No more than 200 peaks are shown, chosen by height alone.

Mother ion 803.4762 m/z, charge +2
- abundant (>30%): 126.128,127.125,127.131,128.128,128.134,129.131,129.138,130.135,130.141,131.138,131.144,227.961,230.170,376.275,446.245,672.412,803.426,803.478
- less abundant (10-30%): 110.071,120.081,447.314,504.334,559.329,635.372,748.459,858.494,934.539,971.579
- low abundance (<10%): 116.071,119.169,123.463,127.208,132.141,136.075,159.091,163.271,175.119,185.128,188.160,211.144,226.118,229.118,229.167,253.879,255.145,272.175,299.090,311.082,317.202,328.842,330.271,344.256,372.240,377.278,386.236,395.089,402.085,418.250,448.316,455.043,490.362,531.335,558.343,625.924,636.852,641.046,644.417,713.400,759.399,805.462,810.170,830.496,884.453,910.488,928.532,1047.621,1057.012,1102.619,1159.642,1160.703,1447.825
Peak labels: 131.138: reporter; 230.170: intact tag; 128.128: reporter; 126.128: reporter; 127.131: reporter; 130.141: reporter; 127.125: reporter; 131.144: reporter; 129.138: reporter; 803.478: parent++; 672.412: b4; 130.135: reporter; 446.245: b2; 128.134: reporter; 129.131: reporter; 376.275: y1; 559.329: b3; 858.494: b5; 504.334: y3; 635.372: y4; 971.579: b6; 748.459: y5; 934.539: y6; 447.314: y2; 830.496: a5; 418.250: a2; 531.335: a3; 1102.619: b7; 132.141: reporter iso1; 317.202: b1; 1047.621: y7; 159.091: imm. W; 1159.642: b8; 1160.703: y8; 644.417: a4; 377.278: y1 iso1; 448.316: y2 iso1
Assignment: [+229.1629]-SEILWLMGAK[+229.1629]
Conf.: 99%
Runners-up: none
Formula: C69[13C]8H126N14[15N]2O18S
Calculated monoisotopic mass: 1604.9366 Da
Precursor mass error: +0.8 ppm
Explained intensity: 77%
Backbone bonds with an ion: 9 of 9
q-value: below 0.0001
Taxon: Drosophila melanogaster
Order not shown by the fragments: none

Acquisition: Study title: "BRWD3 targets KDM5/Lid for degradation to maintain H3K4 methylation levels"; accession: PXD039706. Taxonomy: Drosophila melanogaster. The proteins had been digested by trypsin. Fragmentation was carried out by HCD, with Orbitrap Fusion as the instrument.